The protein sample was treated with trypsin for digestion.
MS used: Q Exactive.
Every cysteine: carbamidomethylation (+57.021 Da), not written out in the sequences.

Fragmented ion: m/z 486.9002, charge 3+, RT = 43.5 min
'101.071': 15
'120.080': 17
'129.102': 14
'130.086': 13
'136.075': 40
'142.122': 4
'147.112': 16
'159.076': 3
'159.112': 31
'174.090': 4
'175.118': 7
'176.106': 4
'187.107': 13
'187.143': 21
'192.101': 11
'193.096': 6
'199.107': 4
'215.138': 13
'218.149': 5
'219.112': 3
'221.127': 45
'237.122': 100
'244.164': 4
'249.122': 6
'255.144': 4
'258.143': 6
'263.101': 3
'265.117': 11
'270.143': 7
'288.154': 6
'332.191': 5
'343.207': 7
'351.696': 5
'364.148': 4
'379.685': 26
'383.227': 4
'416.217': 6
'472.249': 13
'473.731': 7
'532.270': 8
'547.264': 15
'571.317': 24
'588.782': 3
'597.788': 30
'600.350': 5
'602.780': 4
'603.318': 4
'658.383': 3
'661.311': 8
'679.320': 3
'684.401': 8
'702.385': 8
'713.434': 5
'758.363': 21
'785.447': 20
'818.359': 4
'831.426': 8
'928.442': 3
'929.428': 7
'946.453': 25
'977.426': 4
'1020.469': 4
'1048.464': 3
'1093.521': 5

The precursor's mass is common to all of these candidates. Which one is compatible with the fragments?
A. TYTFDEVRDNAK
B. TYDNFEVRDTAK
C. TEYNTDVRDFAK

Best fit: A
b and y ions matched in the spectrum: 15 for A, 5 for B and 3 for C.

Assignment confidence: high
Matched peaks: 120.080: Imm-F | 129.102: y1-18 | 130.086: y1-17 | 136.075: Imm-Y | 147.112: y1 | 218.149: y2 | 221.127: int. TF-28 | 237.122: a2 | 249.122: int. TF | 263.101: int. FD | 265.117: b2 | 332.191: y3 | 351.696: y6^2 | 364.148: int. TFD | 416.217: y7^2 | 473.731: y8^2 | 547.264: y9^2 | 588.782: y10-18^2 | 597.788: y10^2 | 603.318: y5 | 679.320: y11^2 | 702.385: y6 | 831.426: y7 | 928.442: y8-18 | 929.428: y8-17 | 946.453: y8 | 1093.521: y9